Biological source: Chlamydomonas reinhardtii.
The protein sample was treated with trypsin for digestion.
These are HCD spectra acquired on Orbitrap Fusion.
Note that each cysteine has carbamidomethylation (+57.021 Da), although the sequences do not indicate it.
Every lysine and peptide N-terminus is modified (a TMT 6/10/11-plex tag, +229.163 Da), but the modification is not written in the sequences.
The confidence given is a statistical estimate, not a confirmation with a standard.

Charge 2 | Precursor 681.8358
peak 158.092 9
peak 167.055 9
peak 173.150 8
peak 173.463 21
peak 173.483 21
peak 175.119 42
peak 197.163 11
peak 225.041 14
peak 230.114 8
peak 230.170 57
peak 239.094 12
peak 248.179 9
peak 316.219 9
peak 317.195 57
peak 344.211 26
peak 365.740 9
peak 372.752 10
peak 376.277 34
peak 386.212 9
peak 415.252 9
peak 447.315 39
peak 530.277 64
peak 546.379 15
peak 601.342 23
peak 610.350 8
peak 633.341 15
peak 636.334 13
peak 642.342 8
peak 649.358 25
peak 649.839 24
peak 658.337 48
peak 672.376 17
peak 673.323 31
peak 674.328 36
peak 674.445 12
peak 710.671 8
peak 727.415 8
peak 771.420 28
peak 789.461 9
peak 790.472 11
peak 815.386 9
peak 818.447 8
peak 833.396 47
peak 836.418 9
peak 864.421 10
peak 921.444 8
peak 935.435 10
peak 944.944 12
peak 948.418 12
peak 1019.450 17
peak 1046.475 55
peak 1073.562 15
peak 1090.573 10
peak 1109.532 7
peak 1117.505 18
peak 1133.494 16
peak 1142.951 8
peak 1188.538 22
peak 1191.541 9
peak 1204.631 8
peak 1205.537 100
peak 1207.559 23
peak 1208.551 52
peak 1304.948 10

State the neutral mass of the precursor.
Neutral mass: 1361.657 Da; formula: (m/z − 1.00728) × 2.

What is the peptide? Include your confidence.
NADQLCDAAR
Certainty: secure, 99%
Alternatives: n/a

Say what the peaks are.
  158.092 y1-17
  175.119 y1
  230.170 whole tag
  316.219 a1
  317.195 y3
  344.211 b1
  415.252 b2
  530.277 b3
  658.337 b4
  673.323 precursor-17^2+
  771.420 b5
  815.386 y7-18
  833.396 y7
  948.418 y8
  1019.450 y9
  1046.475 b7
  1117.505 b8
  1188.538 b9

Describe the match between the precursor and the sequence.
Taking 681.8353 as the calculated m/z, the error equals +0.7 ppm.